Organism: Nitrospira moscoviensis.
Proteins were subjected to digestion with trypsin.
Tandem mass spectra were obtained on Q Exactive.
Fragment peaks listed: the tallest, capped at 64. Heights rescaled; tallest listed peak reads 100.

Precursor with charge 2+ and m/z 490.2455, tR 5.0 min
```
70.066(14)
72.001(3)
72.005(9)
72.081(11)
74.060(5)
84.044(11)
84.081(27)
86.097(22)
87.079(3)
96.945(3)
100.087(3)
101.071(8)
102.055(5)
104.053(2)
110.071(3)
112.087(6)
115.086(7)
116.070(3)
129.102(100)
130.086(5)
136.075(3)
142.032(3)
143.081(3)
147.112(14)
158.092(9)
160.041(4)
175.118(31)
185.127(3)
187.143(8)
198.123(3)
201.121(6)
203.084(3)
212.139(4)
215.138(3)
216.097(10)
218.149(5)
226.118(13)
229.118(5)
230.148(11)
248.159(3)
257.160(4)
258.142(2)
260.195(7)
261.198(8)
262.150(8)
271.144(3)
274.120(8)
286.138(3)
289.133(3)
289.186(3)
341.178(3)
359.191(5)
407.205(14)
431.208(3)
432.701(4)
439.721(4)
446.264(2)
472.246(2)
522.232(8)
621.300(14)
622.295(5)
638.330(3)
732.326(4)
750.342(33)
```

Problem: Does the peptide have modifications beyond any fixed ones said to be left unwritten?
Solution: The answer is no.

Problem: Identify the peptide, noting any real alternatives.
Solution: TKEVDTMR
Confidence in the match: very high, 99%

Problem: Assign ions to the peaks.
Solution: 72.08 -> immonium V, 74.06 -> a1, 84.04 -> immonium E-H2O, 84.08 -> immonium K-NH3, 102.06 -> immonium E, 104.05 -> immonium M, 112.09 -> immonium R-NH3, 158.09 -> y1-NH3, 175.12 -> y1, 212.14 -> b2-H2O, 230.15 -> b2, 289.13 -> y2-NH3, 341.18 -> b3-H2O, 359.19 -> b3, 407.21 -> y3, 431.21 -> y7-NH3++, 439.72 -> y7++, 522.23 -> y4, 621.30 -> y5, 732.33 -> y6-H2O, 750.34 -> y6

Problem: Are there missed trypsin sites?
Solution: After K2; 1 in total.

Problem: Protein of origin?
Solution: Glutamine synthetase (glnA, A0A0K2G9R8), residues 448 to 455.

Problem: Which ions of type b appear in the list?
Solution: b2 and b3.

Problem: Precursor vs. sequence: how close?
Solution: The error is -4.1 ppm relative to the theoretical m/z of 490.2475.